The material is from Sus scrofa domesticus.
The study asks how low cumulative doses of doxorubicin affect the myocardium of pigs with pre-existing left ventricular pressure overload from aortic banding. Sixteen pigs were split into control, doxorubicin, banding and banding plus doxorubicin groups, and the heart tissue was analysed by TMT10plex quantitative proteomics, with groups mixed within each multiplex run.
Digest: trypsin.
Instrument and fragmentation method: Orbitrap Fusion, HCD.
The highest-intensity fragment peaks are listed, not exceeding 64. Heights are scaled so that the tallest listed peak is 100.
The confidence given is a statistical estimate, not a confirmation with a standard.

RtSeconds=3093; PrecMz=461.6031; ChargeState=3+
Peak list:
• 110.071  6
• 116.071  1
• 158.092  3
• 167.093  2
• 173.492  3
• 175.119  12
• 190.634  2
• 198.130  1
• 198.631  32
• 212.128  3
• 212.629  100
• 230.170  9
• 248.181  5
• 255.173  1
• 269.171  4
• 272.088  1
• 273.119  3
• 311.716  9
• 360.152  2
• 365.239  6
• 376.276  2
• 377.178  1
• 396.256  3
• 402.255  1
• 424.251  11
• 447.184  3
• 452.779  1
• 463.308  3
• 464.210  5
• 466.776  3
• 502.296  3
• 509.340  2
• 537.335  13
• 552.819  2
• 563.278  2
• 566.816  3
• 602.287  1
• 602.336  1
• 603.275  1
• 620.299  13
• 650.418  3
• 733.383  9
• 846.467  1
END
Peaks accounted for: 175.119 y1+ | 377.178 y3+ | 464.210 y4+ | 563.278 y5+ | 620.299 y6+ | 733.383 y7+ | 846.467 y8+ | 424.251 b1+ | 212.629 b1++ | 537.335 b2+ | 269.171 b2++ | 650.418 b3+ | 158.092 y1-NH3+ | 273.119 y2-NH3+ | 360.152 y3-NH3+ | 447.184 y4-NH3+ | 602.287 y6-H2O+ | 603.275 y6-NH3+ | 396.256 a1+ | 509.340 a2+ | 110.071 immonium H | 230.170 intact tag
Putative peptide: [TMT6plex]-H[Carbamidomethyl]LIIGVSSDR
Match confidence: fairly confident
Formula: C57[13C]4H104N17[15N]O18; Calculated mass: 1381.7881 Da; Mass error: -0.4 ppm; Intensity explained: 71%; Cleavages seen: 8 of 9; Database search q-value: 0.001; Source protein: ATP synthase subunit gamma (ATP5C1, A0A0B8RW24); Location: 91-100; Observed mass: 1381.787 Da; Order taken from the database: S8-D9